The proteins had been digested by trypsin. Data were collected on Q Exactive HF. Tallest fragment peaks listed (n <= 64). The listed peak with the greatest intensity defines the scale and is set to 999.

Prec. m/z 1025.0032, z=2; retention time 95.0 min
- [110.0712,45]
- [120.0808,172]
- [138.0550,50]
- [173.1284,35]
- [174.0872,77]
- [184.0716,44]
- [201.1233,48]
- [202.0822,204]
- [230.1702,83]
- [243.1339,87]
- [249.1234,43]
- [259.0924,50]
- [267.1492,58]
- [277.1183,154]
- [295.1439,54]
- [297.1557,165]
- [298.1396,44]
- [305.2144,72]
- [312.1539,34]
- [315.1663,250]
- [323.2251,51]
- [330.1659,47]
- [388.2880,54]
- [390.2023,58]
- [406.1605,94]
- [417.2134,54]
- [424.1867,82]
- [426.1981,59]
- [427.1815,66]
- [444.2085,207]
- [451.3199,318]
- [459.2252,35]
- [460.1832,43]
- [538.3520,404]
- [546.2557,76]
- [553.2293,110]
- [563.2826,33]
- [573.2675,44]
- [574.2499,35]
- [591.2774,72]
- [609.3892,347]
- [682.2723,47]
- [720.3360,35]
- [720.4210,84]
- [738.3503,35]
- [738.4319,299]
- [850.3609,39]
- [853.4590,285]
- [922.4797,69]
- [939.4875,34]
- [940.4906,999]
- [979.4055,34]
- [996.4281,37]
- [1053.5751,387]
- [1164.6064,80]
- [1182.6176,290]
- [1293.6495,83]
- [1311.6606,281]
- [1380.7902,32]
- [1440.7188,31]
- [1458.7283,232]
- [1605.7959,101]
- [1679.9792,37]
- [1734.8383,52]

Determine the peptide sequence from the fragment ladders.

With a charge of 2+, the precursor at m/z 1025.0032 amounts to 2047.992 Da as a neutral molecule.

The y series is read from the C-terminus and starts from water plus a proton (19.018):
y1 451.3199: +432.3021 = K(+304.21)
y2 538.3520: +87.0321 = S
y3 609.3892: +71.0372 = A
y4 738.4319: +129.0427 = E
y5 853.4590: +115.0271 = D
y6 940.4906: +87.0316 = S
y7 1053.5751: +113.0845 = L/I
y8 1182.6176: +129.0425 = E
y9 1311.6606: +129.0430 = E
y10 1458.7283: +147.0677 = F
y11 1605.7959: +147.0676 = F
y12 1734.8383: +129.0424 = E
Between the last y ion and the whole peptide (MH+): 314.16 = a gap, left open

b ions in order from the N-terminus, measured from a proton (1.007):
b2 202.0822: +201.0749 = a mass that would fit N + S
b3 315.1663: +113.0841 = L/I
b4 444.2085: +129.0422 = E
b5 591.2774: +147.0689 = F
b6 738.3503: +147.0729 = F
b8 996.4281: +258.0778 = perhaps E + E

Partial sequence: [gap 201.0749]LEFFEELSDEASK[+304.2071]. Mass does not tell L from I, so L stands for either.

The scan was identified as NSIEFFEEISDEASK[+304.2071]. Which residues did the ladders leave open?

NS weighs 201.075, for the gap of 201.0749.
Its calculated mass is 2047.991 Da, and the precursor gives 2047.992.

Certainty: high
Labelled peaks: 120.08 -> immonium F | 173.13 -> int SI-CO | 174.09 -> a2 | 184.07 -> b2-H2O | 201.12 -> int SI | 202.08 -> b2 | 243.13 -> int IE | 249.12 -> int EF-CO | 259.09 -> int EE | 267.15 -> int FF-CO | 277.12 -> int EF | 295.14 -> int FF | 297.16 -> b3-H2O | 298.14 -> b3-NH3 | 305.21 -> whole tag | 312.15 -> int SIE-H2O | 315.17 -> b3 | 330.17 -> int SIE | 390.20 -> int IEF | 406.16 -> int FEE | 424.19 -> int EFF | 426.20 -> b4-H2O | 427.18 -> b4-NH3 | 444.21 -> b4 | 451.32 -> y1 | 538.35 -> y2 | 553.23 -> int EFFE | 563.28 -> a5 | 573.27 -> b5-H2O | 574.25 -> b5-NH3 | 591.28 -> b5 | 609.39 -> y3 | 720.34 -> b6-H2O | 720.42 -> y4-H2O | 738.35 -> b6 | 738.43 -> y4 | 850.36 -> b7-NH3 | 853.46 -> y5 | 922.48 -> y6-H2O | 940.49 -> y6 | 979.41 -> b8-NH3 | 996.43 -> b8 | 1053.58 -> y7 | 1164.61 -> y8-H2O | 1182.62 -> y8 | 1293.65 -> y9-H2O | 1311.66 -> y9 | 1440.72 -> y10-H2O | 1458.73 -> y10 | 1605.80 -> y11 | 1734.84 -> y12